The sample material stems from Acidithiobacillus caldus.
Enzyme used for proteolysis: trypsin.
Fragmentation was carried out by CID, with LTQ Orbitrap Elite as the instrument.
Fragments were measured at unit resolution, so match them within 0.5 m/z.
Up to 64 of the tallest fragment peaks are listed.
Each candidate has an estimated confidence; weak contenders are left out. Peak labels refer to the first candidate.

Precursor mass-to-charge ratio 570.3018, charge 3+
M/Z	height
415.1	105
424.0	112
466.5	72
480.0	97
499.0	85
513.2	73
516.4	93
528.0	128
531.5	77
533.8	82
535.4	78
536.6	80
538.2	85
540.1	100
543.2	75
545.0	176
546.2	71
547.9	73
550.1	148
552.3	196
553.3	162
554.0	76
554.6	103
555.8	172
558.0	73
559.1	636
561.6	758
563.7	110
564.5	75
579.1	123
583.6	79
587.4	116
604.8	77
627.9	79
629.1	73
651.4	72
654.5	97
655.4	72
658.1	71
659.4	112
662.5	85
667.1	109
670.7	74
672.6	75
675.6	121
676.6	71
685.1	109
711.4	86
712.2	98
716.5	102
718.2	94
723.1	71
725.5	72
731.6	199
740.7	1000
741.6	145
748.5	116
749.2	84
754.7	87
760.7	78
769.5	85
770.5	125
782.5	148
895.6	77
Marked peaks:
m/z 516.4: y4
m/z 587.4: y5
m/z 716.5: y6
m/z 740.7: y13 2+
m/z 561.6: b10 2+
m/z 718.2: b13 2+
Rank 1: TQEELHAALEAQLQK (confidence 95%)
Monoisotopic mass: 1707.8792 Da; Bond coverage: 5 of 14; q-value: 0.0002; Organism: Acidithiobacillus caldus; Measured neutral mass: 1707.884 Da; Order not fixed by the main ion series: T1-Q2, E3-L9, Q12-L13, Q14-K15